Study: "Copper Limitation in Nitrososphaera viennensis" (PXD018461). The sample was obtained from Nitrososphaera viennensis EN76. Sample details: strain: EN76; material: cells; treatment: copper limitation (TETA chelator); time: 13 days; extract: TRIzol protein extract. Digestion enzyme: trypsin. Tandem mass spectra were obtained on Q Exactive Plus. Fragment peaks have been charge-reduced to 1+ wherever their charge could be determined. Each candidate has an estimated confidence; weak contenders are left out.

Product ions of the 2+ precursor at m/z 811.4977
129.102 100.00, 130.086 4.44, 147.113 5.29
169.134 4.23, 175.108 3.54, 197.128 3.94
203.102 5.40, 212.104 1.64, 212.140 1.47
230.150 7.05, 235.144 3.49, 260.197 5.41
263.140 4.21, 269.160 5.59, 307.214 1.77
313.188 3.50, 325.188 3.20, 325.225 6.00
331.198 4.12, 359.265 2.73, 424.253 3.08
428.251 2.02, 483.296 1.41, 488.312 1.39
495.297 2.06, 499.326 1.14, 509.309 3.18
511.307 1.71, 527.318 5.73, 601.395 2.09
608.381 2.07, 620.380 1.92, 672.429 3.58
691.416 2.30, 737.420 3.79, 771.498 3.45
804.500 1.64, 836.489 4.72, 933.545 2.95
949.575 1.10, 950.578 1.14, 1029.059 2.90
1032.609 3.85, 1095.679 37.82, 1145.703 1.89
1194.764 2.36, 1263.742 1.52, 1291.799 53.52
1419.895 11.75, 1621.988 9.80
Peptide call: TTKPVPNIVALEVLK
Match probability: 0.99
Modifications: none
Molecular formula: C75H132N18O21
Explained intensity: 88%
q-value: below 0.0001
Protein match: Ferritin, Dps family protein (dps3, A0A060HM71)
Residues: 9-23
Measured neutral mass: 1620.981 Da
What each peak is: y1 147.113 | y2 260.197 | y3 359.265 | y4 488.312 | y5 601.395 | y6 672.429 | y7 771.498 | y10 1095.679 | y12 1291.799 | y13 1419.895 | b2 203.102 | b3 331.198 | b4 428.251 | b5 527.318 | b9 950.578 | b10^2+ 511.307 | b12 1263.742 | y1-18 129.102 | y1-17 130.086 | b3-18 313.188 | b5-18 509.309 | b9-17 933.545 | a2 175.108 | a5 499.326 | precursor 1621.988 | int PV-28 169.134 | int PV 197.128 | int PN 212.104 | int TK-18 212.140 | int TK 230.150 | int PNI 325.188 | int KPV 325.225 | int VPNI 424.253 | int PNIVA 495.297 | int PNIVAL 608.381 | int PVPNIV 620.380